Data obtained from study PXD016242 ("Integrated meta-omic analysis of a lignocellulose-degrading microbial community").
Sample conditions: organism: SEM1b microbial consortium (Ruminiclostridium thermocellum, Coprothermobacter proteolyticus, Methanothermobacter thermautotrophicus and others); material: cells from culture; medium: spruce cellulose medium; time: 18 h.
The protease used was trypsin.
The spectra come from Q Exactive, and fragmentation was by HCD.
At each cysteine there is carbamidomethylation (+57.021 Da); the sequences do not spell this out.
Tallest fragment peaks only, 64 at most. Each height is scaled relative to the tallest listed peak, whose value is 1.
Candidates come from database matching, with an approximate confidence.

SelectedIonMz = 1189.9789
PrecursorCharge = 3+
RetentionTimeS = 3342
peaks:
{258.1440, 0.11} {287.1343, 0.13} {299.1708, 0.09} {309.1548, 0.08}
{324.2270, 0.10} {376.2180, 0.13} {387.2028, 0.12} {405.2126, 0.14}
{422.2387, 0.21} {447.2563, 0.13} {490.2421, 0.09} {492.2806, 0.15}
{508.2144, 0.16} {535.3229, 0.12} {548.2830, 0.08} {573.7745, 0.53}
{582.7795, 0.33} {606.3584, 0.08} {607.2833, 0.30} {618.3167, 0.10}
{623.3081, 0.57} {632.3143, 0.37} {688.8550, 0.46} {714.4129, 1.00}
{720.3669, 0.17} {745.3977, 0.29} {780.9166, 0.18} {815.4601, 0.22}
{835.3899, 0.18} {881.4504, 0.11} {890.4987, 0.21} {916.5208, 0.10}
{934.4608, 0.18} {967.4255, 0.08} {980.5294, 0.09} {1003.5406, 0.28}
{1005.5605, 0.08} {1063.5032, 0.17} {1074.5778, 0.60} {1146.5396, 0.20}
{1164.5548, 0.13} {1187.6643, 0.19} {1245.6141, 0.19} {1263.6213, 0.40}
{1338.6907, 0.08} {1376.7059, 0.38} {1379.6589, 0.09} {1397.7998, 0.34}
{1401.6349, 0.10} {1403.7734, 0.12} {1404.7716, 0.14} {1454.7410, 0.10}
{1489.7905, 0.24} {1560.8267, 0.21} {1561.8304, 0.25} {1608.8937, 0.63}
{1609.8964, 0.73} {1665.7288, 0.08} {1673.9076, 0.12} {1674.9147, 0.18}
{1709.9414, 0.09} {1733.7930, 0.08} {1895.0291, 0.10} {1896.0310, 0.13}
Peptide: PGSEHVIDVETVIIAIGQTPNPLIASTTPGLATQK
Confidence: 0.99
Modifications: none; Protein match: Glutamate synthase (NADPH), homotetrameric (Cthe_0372, A3DCD1); Location: 377-411; Measured neutral mass: 3566.915 Da
Matched peaks: {"y2-NH3": 258.1440, "int GQT": 287.1343, "int IGQ": 299.1708, "int PNP": 309.1548, "int PLI": 324.2270, "y3": 376.2180, "int PNPL": 422.2387, "y4": 447.2563, "b5": 508.2144, "int PNPLI": 535.3229, "b11-H2O^2": 573.7745, "b11^2": 582.7795, "int PNPLIA": 606.3584, "b6": 607.2833, "b12-H2O^2": 623.3081, "b12^2": 632.3143, "b13^2": 688.8550, "y7": 714.4129, "b7": 720.3669, "b14^2": 745.3977, "b15^2": 780.9166, "y8": 815.4601, "b8": 835.3899, "b9": 934.4608, "b19^2": 980.5294, "y10": 1003.5406, "b10": 1063.5032, "y11": 1074.5778, "b11-H2O": 1146.5396, "b11": 1164.5548, "y12": 1187.6643, "b12-H2O": 1245.6141, "b12": 1263.6213, "b13": 1376.7059, "y14": 1397.7998, "b14": 1489.7905, "b15": 1560.8267, "b15+i": 1561.8304, "y16": 1608.8937, "y16+i": 1609.8964, "b16": 1673.9076, "b16+i": 1674.9147, "y17": 1709.9414, "y19": 1895.0291, "y19+i": 1896.0310}